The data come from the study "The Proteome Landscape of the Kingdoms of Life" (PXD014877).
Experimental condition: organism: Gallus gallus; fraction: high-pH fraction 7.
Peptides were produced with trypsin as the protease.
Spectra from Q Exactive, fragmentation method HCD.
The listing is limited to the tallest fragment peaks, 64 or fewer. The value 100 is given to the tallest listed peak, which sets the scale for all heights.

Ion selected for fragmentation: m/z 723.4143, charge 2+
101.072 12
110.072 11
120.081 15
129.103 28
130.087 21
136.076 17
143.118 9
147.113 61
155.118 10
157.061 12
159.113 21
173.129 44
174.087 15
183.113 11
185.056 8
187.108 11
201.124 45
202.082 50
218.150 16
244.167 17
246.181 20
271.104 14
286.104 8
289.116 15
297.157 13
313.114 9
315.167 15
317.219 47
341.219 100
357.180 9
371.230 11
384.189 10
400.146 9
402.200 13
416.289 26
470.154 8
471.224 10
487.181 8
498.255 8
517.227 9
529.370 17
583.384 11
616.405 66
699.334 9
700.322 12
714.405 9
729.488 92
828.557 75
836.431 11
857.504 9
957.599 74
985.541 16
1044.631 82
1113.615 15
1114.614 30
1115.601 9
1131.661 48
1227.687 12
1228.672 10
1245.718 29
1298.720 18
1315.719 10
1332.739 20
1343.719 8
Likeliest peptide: LSNSSEVISLVAVK - near certain, 99%
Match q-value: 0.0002
Matched peaks:
101.072 12 unassigned
110.072 11 unassigned
120.081 15 unassigned
129.103 28 y_1-H2O
130.087 21 y_1-NH3
136.076 17 unassigned
143.118 9 unassigned
147.113 61 y_1
155.118 10 unassigned
157.061 12 unassigned
159.113 21 unassigned
173.129 44 a_2
174.087 15 int(SN-CO)
183.113 11 b_2-H2O
185.056 8 unassigned
187.108 11 unassigned
201.124 45 b_2
202.082 50 int(SN)
218.150 16 unassigned
244.167 17 unassigned
246.181 20 y_2
271.104 14 int(SNS-H2O)
286.104 8 unassigned
289.116 15 int(SNS)
297.157 13 b_3-H2O
313.114 9 unassigned
315.167 15 b_3
317.219 47 y_3
341.219 100 unassigned
357.180 9 unassigned
371.230 11 int(SLVA)
384.189 10 b_4-H2O
400.146 9 unassigned
402.200 13 b_4
416.289 26 y_4
470.154 8 unassigned
471.224 10 b_5-H2O
487.181 8 unassigned
498.255 8 unassigned
517.227 9 unassigned
529.370 17 y_5
583.384 11 unassigned
616.405 66 y_6
699.334 9 b_7-H2O
700.322 12 b_7-NH3
714.405 9 prec-H2O 2+
729.488 92 y_7
828.557 75 y_8
836.431 11 unassigned
857.504 9 unassigned
957.599 74 y_9
985.541 16 unassigned
1044.631 82 y_10
1113.615 15 unassigned
1114.614 30 unassigned
1115.601 9 unassigned
1131.661 48 y_11
1227.687 12 y_12-H2O
1228.672 10 y_12-NH3
1245.718 29 y_12
1298.720 18 unassigned
1315.719 10 y_13-NH3
1332.739 20 y_13
1343.719 8 unassigned